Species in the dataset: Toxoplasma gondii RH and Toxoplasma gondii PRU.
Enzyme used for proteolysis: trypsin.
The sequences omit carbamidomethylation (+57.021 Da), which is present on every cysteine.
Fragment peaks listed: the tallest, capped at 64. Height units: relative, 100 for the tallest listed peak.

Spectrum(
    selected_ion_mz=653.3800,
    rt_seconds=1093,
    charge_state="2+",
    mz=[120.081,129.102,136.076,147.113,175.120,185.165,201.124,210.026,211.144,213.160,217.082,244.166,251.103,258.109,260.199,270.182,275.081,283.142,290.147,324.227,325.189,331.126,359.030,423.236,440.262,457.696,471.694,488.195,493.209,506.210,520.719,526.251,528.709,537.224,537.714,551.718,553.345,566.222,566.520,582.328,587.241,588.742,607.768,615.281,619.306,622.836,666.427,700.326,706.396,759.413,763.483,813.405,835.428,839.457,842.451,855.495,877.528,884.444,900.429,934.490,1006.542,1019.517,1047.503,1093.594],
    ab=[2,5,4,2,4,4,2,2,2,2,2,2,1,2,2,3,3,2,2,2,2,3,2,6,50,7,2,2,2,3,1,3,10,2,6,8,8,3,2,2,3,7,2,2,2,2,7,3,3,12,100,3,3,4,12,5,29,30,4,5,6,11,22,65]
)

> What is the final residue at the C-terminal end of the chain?
R = arginine.

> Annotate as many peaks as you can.
175.120  y(1)
185.165  a(2)
201.124  LS internal
211.144  PL internal
213.160  b(2)
217.082  SE internal
324.227  PLL internal
325.189  NPL internal
331.126  SEN internal
423.236  y(4)-NH3
440.262  y(4)
526.251  b(5)-NH3
553.345  y(5)
666.427  y(6)
763.483  y(7)
877.528  y(8)
1093.594  y(10)

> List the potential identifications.
VLSENPLLPPAR (99%)

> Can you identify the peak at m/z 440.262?
For m/z 440.262, the assignment is y(4): the last 4 residues (PPAR), charge 1+.

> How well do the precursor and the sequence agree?
The calculated m/z is 653.3799, so the error is +0.2 ppm.

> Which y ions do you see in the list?
y1, y4, y5, y6, y7, y8 and y10.

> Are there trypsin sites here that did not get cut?
Count: 0.